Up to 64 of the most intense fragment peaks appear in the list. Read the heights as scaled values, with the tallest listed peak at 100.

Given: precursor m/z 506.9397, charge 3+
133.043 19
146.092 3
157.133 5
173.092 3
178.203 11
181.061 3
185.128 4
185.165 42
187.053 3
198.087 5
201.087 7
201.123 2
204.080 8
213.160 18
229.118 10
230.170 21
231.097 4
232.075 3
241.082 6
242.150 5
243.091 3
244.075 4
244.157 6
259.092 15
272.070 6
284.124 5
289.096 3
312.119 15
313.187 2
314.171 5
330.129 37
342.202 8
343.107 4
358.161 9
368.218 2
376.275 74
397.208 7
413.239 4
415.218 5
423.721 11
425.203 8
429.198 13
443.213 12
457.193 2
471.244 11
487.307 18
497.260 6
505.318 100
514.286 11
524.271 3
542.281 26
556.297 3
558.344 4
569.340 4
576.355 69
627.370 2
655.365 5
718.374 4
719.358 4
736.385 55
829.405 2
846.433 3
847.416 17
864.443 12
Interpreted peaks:
immonium C(cam): 133.04
int AI-CO: 157.13
int EA-CO: 173.09
int AI: 185.13
a2: 185.17
int EA: 201.09
int VE-CO: 201.12
int C(+57.02)A-CO: 204.08
b2: 213.16
int VE: 229.12
cleaved tag: 230.17
int EE-CO: 231.10
int C(+57.02)A: 232.08
int EE-H2O: 241.08
int IQ: 242.15
y2-H2O++: 244.16
int EE: 259.09
int QC(+57.02): 289.10
int EEA-H2O: 312.12
int AIQ: 313.19
int EAI: 314.17
int EEA: 330.13
b3: 342.20
int VEE: 358.16
y1: 376.28
y5-H2O++: 423.72
int VEEA: 429.20
int EEAI: 443.21
b4: 471.24
y2-H2O: 487.31
y2: 505.32
a5: 514.29
b5-H2O: 524.27
b5: 542.28
y3-H2O: 558.34
y3: 576.36
a6: 627.37
b6: 655.37
y4-H2O: 718.37
y4-NH3: 719.36
y4: 736.39
y5-H2O: 846.43
y5-NH3: 847.42
y5: 864.44
Plausible peptides:
  LVEEAIQC(+57.02)AEK(+229.16) (very strong)
Modified residues: carbamidomethylation on C8 and a TMT 6/10/11-plex tag on K11
Chemical formula: C62[13C]4H112N15[15N]O22S
Calculated monoisotopic mass: 1517.7962 Da
Intensity explained: 89%
Bond coverage: 9 of 10
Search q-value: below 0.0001
Source protein: Enoyl-CoA hydratase, mitochondrial (Echs1, Q8BH95)
Residues: 218-228
Organism: Mus musculus

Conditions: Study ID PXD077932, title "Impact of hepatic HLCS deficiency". Sampled organism(s): Mus musculus. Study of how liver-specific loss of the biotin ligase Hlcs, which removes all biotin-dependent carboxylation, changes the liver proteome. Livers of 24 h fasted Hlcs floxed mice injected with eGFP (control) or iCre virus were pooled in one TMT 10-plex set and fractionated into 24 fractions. Sample details: run type: fraction series; material: liver; genotype: Hlcs floxed; time: 24 h fasted; tmt mix: eGFP-injected control and iCre-injected Hlcs liver knockout; fraction: 24. The digestion used trypsin. These are HCD spectra acquired on Orbitrap Fusion Lumos.